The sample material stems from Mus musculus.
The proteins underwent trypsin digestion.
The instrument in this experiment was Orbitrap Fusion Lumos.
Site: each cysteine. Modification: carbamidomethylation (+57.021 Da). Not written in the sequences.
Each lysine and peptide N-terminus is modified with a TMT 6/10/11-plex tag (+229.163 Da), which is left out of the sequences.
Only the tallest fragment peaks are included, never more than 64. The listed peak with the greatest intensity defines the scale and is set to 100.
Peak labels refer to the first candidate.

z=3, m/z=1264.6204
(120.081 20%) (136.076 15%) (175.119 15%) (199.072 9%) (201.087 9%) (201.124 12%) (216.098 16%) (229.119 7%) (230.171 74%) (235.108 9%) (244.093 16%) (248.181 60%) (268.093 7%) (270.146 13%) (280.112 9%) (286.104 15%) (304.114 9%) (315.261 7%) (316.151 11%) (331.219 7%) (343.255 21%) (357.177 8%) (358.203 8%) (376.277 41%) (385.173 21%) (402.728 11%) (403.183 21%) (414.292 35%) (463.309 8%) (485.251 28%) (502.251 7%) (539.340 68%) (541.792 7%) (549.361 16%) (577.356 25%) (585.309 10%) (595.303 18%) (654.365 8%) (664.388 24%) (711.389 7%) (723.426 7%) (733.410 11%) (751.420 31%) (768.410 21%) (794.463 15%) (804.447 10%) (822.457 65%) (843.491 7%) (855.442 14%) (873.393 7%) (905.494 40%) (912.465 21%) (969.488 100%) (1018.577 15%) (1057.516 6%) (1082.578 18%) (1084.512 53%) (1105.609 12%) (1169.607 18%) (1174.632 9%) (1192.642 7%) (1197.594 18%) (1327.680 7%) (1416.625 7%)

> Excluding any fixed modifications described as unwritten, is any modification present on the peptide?
Yes: oxidation on M7 and deamidation on N25.

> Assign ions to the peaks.
376.277 y1, 539.340 y2, 654.365 y3, 711.389 y4, 768.410 y5, 855.442 y6, 912.465 y7, 485.251 y8^2, 1084.512 y9, 1197.594 y10, 343.255 b1, 414.292 b2, 577.356 b3, 664.388 b4, 751.420 b5, 822.457 b6, 969.488 b7, 1082.578 b8, 1169.607 b9, 1327.680 b11, 733.410 b5-18, 804.447 b6-18, 905.494 b7-64, 1018.577 b8-64, 1105.609 b9-64, 1192.642 b10-64, 315.261 a1, 549.361 a3, 723.426 a5, 794.463 a6, 201.087 internal AE, 201.124 internal LS, 216.098 internal SQ, 229.119 internal LD, 235.108 internal AY, 286.104 internal ESS-18, 304.114 internal ESS, 316.151 internal SLD, 403.183 internal SSLD, 120.081 F immonium, 136.076 Y immonium, 230.171 whole tag

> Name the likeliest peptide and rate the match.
{"LAYSSAM(+15.99)LSSAESSLDFSQSSSLLN(+0.98)GGSGGDYK": "90%"}